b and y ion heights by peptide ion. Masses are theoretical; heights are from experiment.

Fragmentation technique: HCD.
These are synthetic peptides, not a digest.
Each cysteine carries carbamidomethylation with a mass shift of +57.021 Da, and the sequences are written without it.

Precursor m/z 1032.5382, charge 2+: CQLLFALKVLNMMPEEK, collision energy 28
• 502.251 — 1000 [y4];
• 402.181 — 460 [b3];
• 289.096 — 340 [b2];
• 1090.527 — 300 [y9];
• 1218.622 — 250 [y10];
• 515.265 — 230 [b4];
• 878.375 — 230 [y7];
• 846.454 — 200 [b7];
• 733.370 — 190 [b6];
• 991.459 — 190 [y8];
• 276.155 — 180 [y2];
• 633.291 — 180 [y5];
• 1331.706 — 170 [y11];
• 1402.743 — 160 [y12];
• 764.332 — 130 [y6];
• 1073.618 — 80 [b9];
• 1549.812 — 80 [y13];
• 1562.826 — 80 [b13];
• 830.443 — 60 [b14++];
• 1186.702 — 60 [b10];
• 662.333 — 50 [b5];
• 147.113 — 30 [y1]

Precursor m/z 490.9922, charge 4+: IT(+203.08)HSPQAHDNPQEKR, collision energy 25
• 515.250 — 1000 [y13+++];
• 703.842 — 490 [y12++];
• 772.372 — 380 [y13++];
• 660.326 — 320 [y11++];
• 303.214 — 120 [y2];
• 386.209 — 60 [y6++];
• 547.771 — 60 [y9++];
• 657.368 — 60 [y5];
• 175.119 — 40 [y1];
• 329.188 — 40 [y5++];
• 512.252 — 40 [y8++];
• 886.438 — 40 [y7];
• 469.564 — 20 [y12+++];
• 771.411 — 20 [y6];
• 432.257 — 10 [y3];
• 443.723 — 10 [y7++]

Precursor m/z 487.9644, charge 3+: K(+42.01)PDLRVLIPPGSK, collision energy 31
• 646.390 — 1000 [y12++];
• 485.272 — 800 [y5];
• 540.350 — 680 [y10++];
• 432.769 — 180 [b7++];
• 597.864 — 180 [y11++];
• 388.219 — 170 [y4];
• 977.614 — 160 [b8];
• 864.530 — 140 [b7];
• 598.356 — 130 [y6];
• 383.193 — 100 [b3];
• 243.140 — 90 [y5++];
• 147.113 — 80 [y1];
• 376.227 — 80 [b6++];
• 489.311 — 70 [b8++];
• 234.145 — 60 [y2];
• 268.166 — 50 [b2];
• 326.692 — 50 [b5++];
• 751.446 — 40 [b6];
• 291.166 — 30 [y3];
• 537.837 — 30 [b9++];
• 652.378 — 20 [b5];
• 711.440 — 20 [y7];
• 810.508 — 10 [y8]

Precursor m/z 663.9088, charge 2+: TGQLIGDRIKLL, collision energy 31
• 814.515 — 1000 [y7];
• 287.135 — 860 [b3];
• 598.362 — 710 [b11++];
• 927.599 — 660 [y8];
• 400.219 — 580 [b4];
• 1040.683 — 370 [y9];
• 245.186 — 210 [y2];
• 541.819 — 160 [b10++];
• 513.303 — 150 [b5];
• 954.537 — 150 [b9];
• 1082.632 — 140 [b10];
• 132.102 — 110 [y1];
• 159.076 — 110 [b2];
• 584.874 — 110 [y10++];
• 642.466 — 110 [y5];
• 373.281 — 100 [y3];
• 613.385 — 80 [y11++];
• 757.493 — 70 [y6];
• 841.453 — 60 [b8];
• 520.845 — 40 [y9++];
• 464.303 — 20 [y8++]

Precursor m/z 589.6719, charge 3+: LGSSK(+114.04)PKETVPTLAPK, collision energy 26
• 827.462 — 1000 [y15++];
• 798.951 — 460 [y14++];
• 626.387 — 380 [y6];
• 313.697 — 160 [y6++];
• 755.435 — 140 [y13++];
• 171.113 — 110 [b2];
• 571.314 — 110 [b10++];
• 244.166 — 100 [y2];
• 590.850 — 100 [y11++];
• 587.315 — 70 [b5];
• 711.919 — 50 [y12++];
• 1141.621 — 50 [b10];
• 258.145 — 40 [b3];
• 826.503 — 40 [y8];
• 315.203 — 30 [y3];
• 955.546 — 30 [y9];
• 1180.694 — 30 [y11];
• 147.113 — 20 [y1];
• 471.256 — 20 [b8++];
• 521.780 — 20 [b9++];
• 725.456 — 20 [y7];
• 726.906 — 20 [b13++];
• 762.425 — 20 [b14++]

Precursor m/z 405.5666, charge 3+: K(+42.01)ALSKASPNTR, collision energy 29
• 487.262 — 1000 [y4];
• 645.331 — 700 [y6];
• 574.294 — 530 [y5];
• 522.793 — 450 [y10++];
• 430.733 — 350 [y8++];
• 242.150 — 300 [b2];
• 244.135 — 280 [y4++];
• 387.217 — 190 [y7++];
• 355.234 — 160 [b3];
• 390.210 — 160 [y3];
• 860.458 — 160 [y8];
• 175.119 — 100 [y1];
• 442.266 — 70 [b4];
• 773.426 — 70 [y7];
• 287.651 — 60 [y5++];
• 276.167 — 50 [y2];
• 321.203 — 50 [b6++];
• 364.719 — 40 [b7++];
• 641.398 — 40 [b6];
• 570.361 — 10 [b5];
• 728.430 — 10 [b7]

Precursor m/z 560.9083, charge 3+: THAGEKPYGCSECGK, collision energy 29
• 721.806 — 1000 [y13++];
• 239.114 — 540 [b2];
• 1057.408 — 260 [y9];
• 686.287 — 220 [y12++];
• 310.151 — 130 [b3];
• 797.292 — 130 [y7];
• 529.208 — 120 [y9++];
• 593.255 — 70 [y10++];
• 364.165 — 60 [y3];
• 960.355 — 60 [y8];
• 204.134 — 50 [y2];
• 580.240 — 50 [y5];
• 624.310 — 50 [b6];
• 496.215 — 40 [b5];
• 740.270 — 40 [y6];
• 147.113 — 30 [y1];
• 442.717 — 30 [b8++];
• 361.185 — 20 [b7++];
• 471.227 — 20 [b9++];
• 493.208 — 20 [y4];
• 657.776 — 20 [y11++];
• 659.280 — 20 [b12++];
• 367.172 — 10 [b4];
• 551.243 — 10 [b10++];
• 790.335 — 10 [y14++]

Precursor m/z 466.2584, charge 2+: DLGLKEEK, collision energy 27
• 703.398 — 1000 [y6];
• 408.745 — 529 [y7++];
• 352.203 — 323 [y6++];
• 229.118 — 265 [b2];
• 276.155 — 206 [y2];
• 656.361 — 206 [b6];
• 286.140 — 177 [b3];
• 533.293 — 147 [y4];
• 147.113 — 118 [y1];
• 646.377 — 88 [y5];
• 785.404 — 88 [b7];
• 399.224 — 59 [b4];
• 405.198 — 59 [y3]

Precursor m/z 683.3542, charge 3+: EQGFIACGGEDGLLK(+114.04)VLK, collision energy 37
• 601.403 — 1000 [y4];
• 714.487 — 900 [y5];
• 1242.705 — 770 [y11];
• 147.113 — 710 [y1];
• 884.593 — 640 [y7];
• 999.620 — 580 [y8];
• 260.197 — 470 [y2];
• 359.265 — 390 [y3];
• 258.108 — 290 [b2];
• 1185.684 — 260 [y10];
• 1402.736 — 190 [y12];
• 827.571 — 170 [y6];
• 1128.662 — 170 [y9];
• 315.130 — 160 [b3];
• 1473.773 — 150 [y13];
• 462.198 — 130 [b4];
• 575.282 — 120 [b5]

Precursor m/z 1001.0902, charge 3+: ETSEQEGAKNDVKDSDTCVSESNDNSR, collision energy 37
• 908.370 — 1000 [y8];
• 376.194 — 460 [y3];
• 692.296 — 440 [y6];
• 1007.439 — 360 [y9];
• 1268.517 — 300 [y11];
• 1167.469 — 250 [y10];
• 821.338 — 210 [y7];
• 1585.603 — 180 [y14];
• 1470.576 — 170 [y13];
• 175.119 — 120 [y1];
• 605.264 — 120 [y5];
• 1383.544 — 110 [y12];
• 231.098 — 90 [b2];
• 1189.497 — 90 [b11];
• 857.353 — 80 [y15++];
• 447.172 — 70 [b4];
• 1149.499 — 70 [y21++];
• 262.151 — 60 [y2];
• 491.221 — 60 [y4];
• 318.130 — 50 [b3];
• 1713.698 — 50 [y15];
• 1085.469 — 40 [y19++];
• 1288.565 — 40 [b12]

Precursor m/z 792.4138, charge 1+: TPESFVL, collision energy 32
• 415.182 — 1000 [b4];
• 562.251 — 853 [b5];
• 199.108 — 771 [b2];
• 328.150 — 623 [b3];
• 661.319 — 508 [b6];
• 691.366 — 197 [y6];
• 231.170 — 164 [y2]

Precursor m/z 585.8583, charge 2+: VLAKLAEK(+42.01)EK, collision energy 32
• 759.425 — 1000 [y6];
• 958.557 — 900 [y8];
• 646.341 — 750 [y5];
• 479.782 — 680 [y8++];
• 213.160 — 540 [b2];
• 536.324 — 490 [y9++];
• 887.520 — 450 [y7];
• 444.263 — 290 [y7++];
• 446.261 — 250 [y3];
• 575.304 — 210 [y4];
• 147.113 — 160 [y1];
• 284.197 — 140 [b3];
• 525.376 — 130 [b5];
• 276.155 — 100 [y2];
• 1071.641 — 80 [y9];
• 412.292 — 40 [b4];
• 596.413 — 40 [b6];
• 725.456 — 30 [b7];
• 1024.604 — 30 [b9]

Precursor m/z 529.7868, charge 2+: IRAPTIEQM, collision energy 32
• 781.457 — 1000 [b7];
• 652.414 — 880 [b6];
• 539.330 — 490 [b5];
• 150.058 — 370 [y1];
• 909.515 — 270 [b8];
• 278.117 — 160 [y2];
• 270.192 — 80 [b2];
• 391.232 — 70 [b7++];
• 341.230 — 50 [b3];
• 326.711 — 20 [b6++];
• 407.159 — 20 [y3];
• 945.482 — 20 [y8]

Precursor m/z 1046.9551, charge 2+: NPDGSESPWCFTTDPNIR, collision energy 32
• 499.299 — 1000 [y4];
• 1406.652 — 340 [y11];
• 1123.520 — 150 [y9];
• 963.489 — 140 [y8];
• 816.421 — 130 [y7];
• 1493.684 — 120 [y12];
• 212.103 — 90 [b2];
• 175.119 — 70 [y1];
• 687.258 — 60 [b7];
• 715.373 — 50 [y6];
• 1309.599 — 50 [y10];
• 384.151 — 40 [b4];
• 471.183 — 40 [b5];
• 600.226 — 40 [b6];
• 614.326 — 40 [y5];
• 1766.780 — 40 [y15];
• 327.130 — 30 [b3];
• 703.830 — 30 [y11++];
• 1622.727 — 30 [y13];
• 288.203 — 20 [y2];
• 989.934 — 20 [y17++];
• 747.346 — 10 [y12++];
• 1709.759 — 10 [y14]